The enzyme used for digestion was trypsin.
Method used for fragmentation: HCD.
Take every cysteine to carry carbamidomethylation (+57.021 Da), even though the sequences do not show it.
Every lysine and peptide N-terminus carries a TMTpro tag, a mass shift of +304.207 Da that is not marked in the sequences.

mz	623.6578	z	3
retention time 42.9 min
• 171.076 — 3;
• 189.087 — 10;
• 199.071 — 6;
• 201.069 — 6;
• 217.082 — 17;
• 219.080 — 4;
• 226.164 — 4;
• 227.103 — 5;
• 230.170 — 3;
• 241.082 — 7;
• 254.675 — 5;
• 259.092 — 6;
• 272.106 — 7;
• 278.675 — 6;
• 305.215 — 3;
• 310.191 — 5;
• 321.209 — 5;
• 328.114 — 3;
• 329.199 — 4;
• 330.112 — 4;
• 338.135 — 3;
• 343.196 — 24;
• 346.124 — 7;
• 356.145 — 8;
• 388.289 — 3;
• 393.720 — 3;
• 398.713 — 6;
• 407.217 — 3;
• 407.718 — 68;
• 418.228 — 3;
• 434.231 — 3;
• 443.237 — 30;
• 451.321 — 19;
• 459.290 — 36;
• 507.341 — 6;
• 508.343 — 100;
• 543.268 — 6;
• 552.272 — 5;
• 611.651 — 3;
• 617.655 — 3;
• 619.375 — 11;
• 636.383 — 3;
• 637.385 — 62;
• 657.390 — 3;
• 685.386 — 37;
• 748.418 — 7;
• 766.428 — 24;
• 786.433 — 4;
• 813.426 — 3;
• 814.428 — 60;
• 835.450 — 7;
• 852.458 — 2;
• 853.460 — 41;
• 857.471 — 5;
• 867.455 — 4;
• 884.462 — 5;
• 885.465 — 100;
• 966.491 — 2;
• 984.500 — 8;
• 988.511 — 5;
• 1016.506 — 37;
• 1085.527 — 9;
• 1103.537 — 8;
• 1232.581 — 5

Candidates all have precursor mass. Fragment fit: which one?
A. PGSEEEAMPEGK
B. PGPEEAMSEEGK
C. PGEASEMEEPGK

Candidate B, PGPEEAMSEEGK.

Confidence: very high
Assigned peaks:
b6: 885.465
y2: 508.343
y3: 637.385
b5: 814.428
y5: 853.460
b4: 685.386
b7: 1016.506
b2: 459.290
y4: 766.428
y1: 451.321
int SE: 217.082
y3-18: 619.375
int SE-28: 189.087
b8-18: 1085.527
int PEE: 356.145
b8: 1103.537
y6: 984.500
int SEE: 346.124
y4-18: 748.418
int EE-18: 241.082
y5-18: 835.450
int MS-18: 201.069
int EE: 259.092
int SE-18: 199.071
a6: 857.471
y3-18(2+): 310.191
int PE: 227.103
a7: 988.511
y2(2+): 254.675
b9: 1232.581
b6-18: 867.455
a5: 786.433
y1(2+): 226.164
int MS: 219.080
intact tag: 305.215
y5-18(2+): 418.228
int PEE-18: 338.135
int SEE-18: 328.114
parent-18(3+): 617.655
a4: 657.390
y6-18: 966.491